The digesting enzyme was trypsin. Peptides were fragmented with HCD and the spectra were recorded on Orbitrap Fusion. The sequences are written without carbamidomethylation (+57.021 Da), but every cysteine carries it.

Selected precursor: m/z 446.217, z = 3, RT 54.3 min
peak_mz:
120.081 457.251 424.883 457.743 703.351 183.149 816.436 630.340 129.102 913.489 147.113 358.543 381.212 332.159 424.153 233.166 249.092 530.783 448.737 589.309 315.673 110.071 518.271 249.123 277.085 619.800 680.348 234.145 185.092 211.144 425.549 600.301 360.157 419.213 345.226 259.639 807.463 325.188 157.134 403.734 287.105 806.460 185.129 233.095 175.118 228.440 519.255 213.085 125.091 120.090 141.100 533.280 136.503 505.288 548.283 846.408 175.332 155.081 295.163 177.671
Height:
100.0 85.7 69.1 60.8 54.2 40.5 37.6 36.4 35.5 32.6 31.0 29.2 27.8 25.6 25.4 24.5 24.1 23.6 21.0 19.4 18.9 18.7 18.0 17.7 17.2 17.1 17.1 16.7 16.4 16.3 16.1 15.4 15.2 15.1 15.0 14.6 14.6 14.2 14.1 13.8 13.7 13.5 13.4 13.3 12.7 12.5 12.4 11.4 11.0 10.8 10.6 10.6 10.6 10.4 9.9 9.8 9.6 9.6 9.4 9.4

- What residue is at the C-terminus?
  It is lysine (K).

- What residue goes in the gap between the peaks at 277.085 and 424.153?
  Peak-to-peak difference 147.068; matches phenylalanine (F), residue mass 147.068.

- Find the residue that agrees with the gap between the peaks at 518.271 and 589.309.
  gap=71.038; residue=alanine (A); residue mass=71.037

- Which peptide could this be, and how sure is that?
  M(+15.99)EFPLNAHFSK
ID confidence: 99%
Alternative assignments: none close

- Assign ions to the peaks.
  120.081: F immonium
457.251: y_8++
424.883: precursor-CH4SO+++
703.351: y_6
183.149: PL-CO internal
816.436: y_7
129.102: y_1-H2O
913.489: y_8
147.113: y_1
381.212: y_3
424.153: b_3
249.092: a_2
530.783: y_9++
448.737: y_8-NH3++
589.309: y_5
110.071: H immonium
518.271: y_4
277.085: b_2
680.348: PLNAHF internal
234.145: y_2
211.144: PL internal
360.157: b_3-CH4SO
259.639: y_4++
325.188: PLN internal
213.085: b_2-CH4SO
533.280: PLNAH internal

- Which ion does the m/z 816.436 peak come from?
  Assignment for m/z 816.436: y_7, i.e. the last 7 residues (LNAHFSK), charge 1+.